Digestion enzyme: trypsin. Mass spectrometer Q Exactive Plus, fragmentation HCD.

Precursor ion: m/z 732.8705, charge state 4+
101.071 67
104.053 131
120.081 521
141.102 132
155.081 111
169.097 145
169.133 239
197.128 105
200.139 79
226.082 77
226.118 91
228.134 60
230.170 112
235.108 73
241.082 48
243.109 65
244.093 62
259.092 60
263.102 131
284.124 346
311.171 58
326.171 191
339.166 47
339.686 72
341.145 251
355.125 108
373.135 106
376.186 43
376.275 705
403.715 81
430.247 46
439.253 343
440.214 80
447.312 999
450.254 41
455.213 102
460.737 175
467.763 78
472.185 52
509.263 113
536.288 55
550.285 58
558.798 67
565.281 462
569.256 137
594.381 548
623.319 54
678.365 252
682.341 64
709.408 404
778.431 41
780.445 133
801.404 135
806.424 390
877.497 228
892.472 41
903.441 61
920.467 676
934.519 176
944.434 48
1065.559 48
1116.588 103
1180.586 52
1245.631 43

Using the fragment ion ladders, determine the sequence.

Neutral precursor mass: 2927.453 Da, from m/z 732.8705 at charge 4+.

The y ions, taken from the C-terminus, build up from water plus a proton (19.018):
y1 376.275: +357.257 = K(+229.16)
y2 447.312: +71.037 = A
y3 594.381: +147.069 = F
y4 709.408: +115.027 = D
y5 780.445: +71.037 = A
y6 877.497: +97.052 = P
y7 934.519: +57.022 = G
y8 1065.559: +131.040 = M
y9 1180.586: +115.027 = D
From the end of the y ladder to the whole peptide (MH+): 1747.87 = a gap of unknown composition

Reading from the N-terminal end, the b series starts at a proton (1.007):
b2 450.254: +449.247 = maybe G + Y, after taking off the terminal +229.16; order not shown
b3 565.281: +115.027 = D
b4 678.365: +113.084 = L/I
b5 806.424: +128.059 = Q
b6 920.467: +114.043 = N
b8 1116.588: +196.121 = maybe P + V; order not shown
b9 1245.631: +129.043 = E

Joining the ladders at b 1245.631 and y 1180.586: 503.25 = a gap of unknown composition

From these steps alone: <gap 449.247>DLQN<gap 196.121>E<gap 503.25>DMGPADFAK[+229.1629]. Each L may be isoleucine.

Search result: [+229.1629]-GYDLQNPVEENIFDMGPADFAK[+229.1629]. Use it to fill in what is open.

[+229.1629]-GY weighs 449.248, for the gap of 449.247.
PV weighs 196.121, for the gap of 196.121.
ENIF weighs 503.238, for the gap of 503.25.
Calculated mass 2927.442 Da; observed 2927.453 Da.

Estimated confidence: very strong, 99%
Peak annotations:
| m/z | ion |
|---|---|
| 101.071 | Q immonium |
| 104.053 | M immonium |
| 120.081 | F immonium |
| 141.102 | internal PA-CO |
| 155.081 | internal GP |
| 169.097 | internal PA |
| 169.133 | internal PV-CO |
| 197.128 | internal PV |
| 200.139 | internal NI-CO |
| 226.082 | internal EN-H2O |
| 226.118 | internal GPA |
| 228.134 | internal NI |
| 230.170 | cleaved tag |
| 235.108 | internal FD-CO |
| 241.082 | internal EE-H2O |
| 243.109 | internal QN |
| 244.093 | internal EN |
| 259.092 | internal EE |
| 263.102 | internal FD |
| 284.124 | internal PAD |
| 311.171 | internal NPV |
| 326.171 | internal PVE |
| 341.145 | internal GPAD |
| 355.125 | internal EEN-H2O |
| 373.135 | internal EEN |
| 376.186 | internal IFD |
| 376.275 | y1 |
| 430.247 | y6-H2O 2+ |
| 439.253 | y6 2+ |
| 440.214 | internal NPVE |
| 447.312 | y2 |
| 450.254 | b2 |
| 455.213 | internal PVEE |
| 467.763 | y7 2+ |
| 565.281 | b3 |
| 569.256 | internal PVEEN |
| 594.381 | y3 |
| 678.365 | b4 |
| 682.341 | internal PVEENI |
| 709.408 | y4 |
| 778.431 | a5 |
| 780.445 | y5 |
| 806.424 | b5 |
| 877.497 | y6 |
| 892.472 | a6 |
| 903.441 | b6-NH3 |
| 920.467 | b6 |
| 934.519 | y7 |
| 1065.559 | y8 |
| 1116.588 | b8 |
| 1180.586 | y9 |
| 1245.631 | b9 |